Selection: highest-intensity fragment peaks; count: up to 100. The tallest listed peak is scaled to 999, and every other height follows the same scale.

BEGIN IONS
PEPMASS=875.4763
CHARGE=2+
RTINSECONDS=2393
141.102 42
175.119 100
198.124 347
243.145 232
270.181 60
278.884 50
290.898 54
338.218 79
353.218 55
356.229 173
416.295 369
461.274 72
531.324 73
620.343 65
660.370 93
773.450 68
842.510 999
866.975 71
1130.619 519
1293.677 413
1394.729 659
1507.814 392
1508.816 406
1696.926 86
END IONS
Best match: [Carbamidomethyl]-GKLTYTQQLEDLKR
Reliability: fair, 70%
Neutral mass: 1748.938 Da
Peak annotations:
y1	175.119
b2	243.145
b3-H2O	338.218
b3	356.229
y3	416.295
y4	531.324
b5	620.343
y5	660.370
y6	773.450
p-NH3^2+	866.975
y9	1130.619
y10	1293.677
y11	1394.729
y12	1507.814
y12 isotope	1508.816

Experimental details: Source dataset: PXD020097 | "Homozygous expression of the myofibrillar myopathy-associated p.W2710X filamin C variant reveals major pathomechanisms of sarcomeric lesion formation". Biological source: Mus musculus. Recorded for this sample: material: soleus muscle fiber sarcoplasm, laser-microdissected; extract: tryptic digest. Protease: trypsin. The mass spectrometer was Q Exactive.